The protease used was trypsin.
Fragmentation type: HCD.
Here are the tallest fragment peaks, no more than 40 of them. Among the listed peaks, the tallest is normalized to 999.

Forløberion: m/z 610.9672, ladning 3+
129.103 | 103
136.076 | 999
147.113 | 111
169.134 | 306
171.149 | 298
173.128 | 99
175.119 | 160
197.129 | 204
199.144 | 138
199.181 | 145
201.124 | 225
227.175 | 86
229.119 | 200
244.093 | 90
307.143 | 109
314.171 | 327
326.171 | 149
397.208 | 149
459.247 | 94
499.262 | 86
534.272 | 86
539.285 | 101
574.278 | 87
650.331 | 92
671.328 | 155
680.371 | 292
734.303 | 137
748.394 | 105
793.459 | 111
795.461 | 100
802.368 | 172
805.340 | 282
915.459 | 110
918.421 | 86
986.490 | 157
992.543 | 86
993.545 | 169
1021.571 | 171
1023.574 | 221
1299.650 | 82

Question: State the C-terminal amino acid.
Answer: K (lysine).

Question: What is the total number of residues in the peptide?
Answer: The peptide is 16 residues long.

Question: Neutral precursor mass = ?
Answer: Neutral mass = 3 × (m/z − 1.00728) = 1829.880 Da.

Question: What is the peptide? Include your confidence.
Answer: GDYPVEALAIMHNIC(+57.02)K
Conf.: almost certain, 99%

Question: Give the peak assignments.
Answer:
y1-18 129.10
Y immonium 136.08
y1 147.11
y2 307.14
internal EAL 314.17
internal PVE 326.17
internal PVEA 397.21
y13^3 499.26
y4 534.27
y11^2 650.33
y5 671.33
y13^2 748.39
y6 802.37
y7 915.46
y8 986.49
y11 1299.65